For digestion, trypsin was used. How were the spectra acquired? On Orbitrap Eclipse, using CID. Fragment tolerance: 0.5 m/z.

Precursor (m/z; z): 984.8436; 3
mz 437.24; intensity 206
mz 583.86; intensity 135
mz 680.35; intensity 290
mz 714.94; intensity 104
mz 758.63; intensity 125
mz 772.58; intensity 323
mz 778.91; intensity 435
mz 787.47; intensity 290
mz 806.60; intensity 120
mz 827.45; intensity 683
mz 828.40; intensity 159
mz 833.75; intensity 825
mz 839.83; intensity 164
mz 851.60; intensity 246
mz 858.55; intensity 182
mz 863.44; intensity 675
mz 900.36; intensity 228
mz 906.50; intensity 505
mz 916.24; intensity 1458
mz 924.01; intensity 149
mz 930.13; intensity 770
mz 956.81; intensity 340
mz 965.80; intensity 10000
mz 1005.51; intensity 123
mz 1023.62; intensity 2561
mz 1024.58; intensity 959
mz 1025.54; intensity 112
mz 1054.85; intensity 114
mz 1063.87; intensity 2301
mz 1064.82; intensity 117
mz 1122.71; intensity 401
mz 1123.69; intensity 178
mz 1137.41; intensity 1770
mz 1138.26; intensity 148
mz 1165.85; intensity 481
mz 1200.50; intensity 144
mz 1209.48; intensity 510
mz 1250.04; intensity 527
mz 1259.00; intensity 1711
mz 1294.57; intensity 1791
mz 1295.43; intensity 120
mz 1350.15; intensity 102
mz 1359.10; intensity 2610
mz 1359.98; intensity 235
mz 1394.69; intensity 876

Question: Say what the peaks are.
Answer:
965.80 b13++
1359.10 b21++
1023.62 y10
1063.87 b15++
1294.57 b20++
1137.41 b16++
1259.00 b19++
916.24 b12++
1024.58 y10 isotope
1394.69 b22++
827.45 y8
1209.48 b18++
1165.85 b17++
1122.71 y11
956.81 b13-H2O++
772.58 b9++
680.35 y7
851.60 b11++
437.24 y4
1123.69 y11 isotope
828.40 y8 isotope

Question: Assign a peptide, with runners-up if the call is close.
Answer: [TMTpro]-K[TMTpro]AGTTVDFDGTEVPVFGSVAEAM[Oxidation] (confidence 99%)

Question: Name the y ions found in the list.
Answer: y4, y7, y8, y10 and y11.

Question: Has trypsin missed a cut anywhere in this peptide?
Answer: After K1; 1 in total.

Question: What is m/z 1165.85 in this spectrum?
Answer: The ion b17++ accounts for m/z 1165.85: the first 17 residues (KAGTTVDFDGTEVPVFG), charge 2+.